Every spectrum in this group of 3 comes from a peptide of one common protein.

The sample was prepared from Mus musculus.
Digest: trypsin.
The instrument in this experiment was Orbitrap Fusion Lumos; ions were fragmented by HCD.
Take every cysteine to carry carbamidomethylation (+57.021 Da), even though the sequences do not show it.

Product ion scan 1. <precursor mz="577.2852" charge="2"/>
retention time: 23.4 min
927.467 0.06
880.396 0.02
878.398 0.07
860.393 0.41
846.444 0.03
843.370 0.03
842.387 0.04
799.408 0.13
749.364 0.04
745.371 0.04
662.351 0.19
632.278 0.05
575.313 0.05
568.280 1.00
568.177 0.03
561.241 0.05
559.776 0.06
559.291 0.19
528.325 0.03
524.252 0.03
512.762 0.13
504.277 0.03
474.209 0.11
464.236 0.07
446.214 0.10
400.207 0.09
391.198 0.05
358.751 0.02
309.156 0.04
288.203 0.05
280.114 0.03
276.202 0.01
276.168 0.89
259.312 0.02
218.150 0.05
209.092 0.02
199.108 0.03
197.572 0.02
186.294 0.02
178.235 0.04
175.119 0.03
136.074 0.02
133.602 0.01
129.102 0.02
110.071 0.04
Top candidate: EPGAHSALDTR
Certainty: confident, 99%
Other possibilities: none
Annotation: 568.280 = parent-H2O++, 276.168 = y2, 860.393 = b9-H2O, 662.351 = y6, 799.408 = y7, 512.762 = y10++, 474.209 = b5-H2O, 400.207 = y7++, 464.236 = y9++, 878.398 = b9, 927.467 = y9, 575.313 = y5, 391.198 = y3, 561.241 = b6-H2O, 632.278 = b7-H2O, 745.371 = b8-H2O, 110.071 = Imm-H, 175.119 = y1, 199.108 = a2, 504.277 = y4, 209.092 = b2-H2O

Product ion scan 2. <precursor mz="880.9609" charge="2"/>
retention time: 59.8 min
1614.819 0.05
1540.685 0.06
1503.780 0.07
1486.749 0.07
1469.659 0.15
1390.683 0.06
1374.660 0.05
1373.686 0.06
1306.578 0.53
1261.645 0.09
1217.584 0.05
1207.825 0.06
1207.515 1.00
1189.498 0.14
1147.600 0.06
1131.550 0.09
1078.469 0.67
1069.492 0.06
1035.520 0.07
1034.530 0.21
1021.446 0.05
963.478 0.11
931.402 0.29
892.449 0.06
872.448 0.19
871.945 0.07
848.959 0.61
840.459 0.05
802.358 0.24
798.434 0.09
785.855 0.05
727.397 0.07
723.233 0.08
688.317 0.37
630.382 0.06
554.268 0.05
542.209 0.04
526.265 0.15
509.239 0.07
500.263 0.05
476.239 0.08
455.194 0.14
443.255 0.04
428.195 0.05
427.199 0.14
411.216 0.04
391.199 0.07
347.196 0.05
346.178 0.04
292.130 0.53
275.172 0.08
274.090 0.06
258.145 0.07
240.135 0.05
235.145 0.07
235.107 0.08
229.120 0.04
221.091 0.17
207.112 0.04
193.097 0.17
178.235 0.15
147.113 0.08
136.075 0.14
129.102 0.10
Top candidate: KELENLAAM(+15.99)DLELQK
Certainty: confident, 99%
Other possibilities: none
Annotation: 848.959 = parent-CH4SO++, 1034.530 = y9, 872.448 = parent-NH3++, 963.478 = y8, 129.102 = y1-H2O, 1131.550 = b10, 1261.645 = y11, 798.434 = b7, 275.172 = y2, 147.113 = y1, 727.397 = b6, 1486.749 = b13, 258.145 = b2, 871.945 = parent-H2O++, 1503.780 = y13, 1147.600 = y10, 1373.686 = b12, 630.382 = y5, 1390.683 = y12, 892.449 = y7, 240.135 = b2-H2O, 1614.819 = b14, 500.263 = b4

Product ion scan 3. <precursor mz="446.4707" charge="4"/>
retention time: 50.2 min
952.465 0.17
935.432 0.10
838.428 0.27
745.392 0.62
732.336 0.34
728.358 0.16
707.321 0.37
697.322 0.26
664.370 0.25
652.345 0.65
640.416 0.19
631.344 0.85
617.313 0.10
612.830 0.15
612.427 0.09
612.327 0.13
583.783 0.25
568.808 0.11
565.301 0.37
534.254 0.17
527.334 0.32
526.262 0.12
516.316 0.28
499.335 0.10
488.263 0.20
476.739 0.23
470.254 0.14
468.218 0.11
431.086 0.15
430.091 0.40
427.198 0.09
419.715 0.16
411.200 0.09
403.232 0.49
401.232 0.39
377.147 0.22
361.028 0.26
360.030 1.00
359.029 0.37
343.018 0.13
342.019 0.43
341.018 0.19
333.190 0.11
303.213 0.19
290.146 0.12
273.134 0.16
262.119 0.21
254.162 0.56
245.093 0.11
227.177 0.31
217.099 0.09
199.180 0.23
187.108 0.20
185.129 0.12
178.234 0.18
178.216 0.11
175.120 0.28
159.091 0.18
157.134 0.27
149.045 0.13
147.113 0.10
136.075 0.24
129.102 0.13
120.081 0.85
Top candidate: RPFSEDVNWGYEKR
Certainty: confident, 99%
Other possibilities: none
Annotation: 120.081 = Imm-F, 652.345 = y5, 254.162 = b2, 401.232 = b3, 732.336 = b6, 175.120 = y1, 838.428 = y6, 583.783 = y9++, 136.075 = Imm-Y, 476.739 = y7++, 488.263 = b4, 303.213 = y2, 159.091 = Imm-W, 952.465 = y7, 419.715 = y6++, 470.254 = b4-H2O, 468.218 = y7-NH3++, 617.313 = b5, 935.432 = y7-NH3, 411.200 = y6-NH3++

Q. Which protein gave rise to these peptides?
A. Secretogranin-1 (Chgb, P16014).

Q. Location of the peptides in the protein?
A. EPGAHSALDTR (423-433), RPFSEDVNWGYEKR (574-587), KELENLAAMDLELQK (654-668).

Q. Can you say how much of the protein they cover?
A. Of the 677 residues in the protein, the peptides cover 40, or 6%.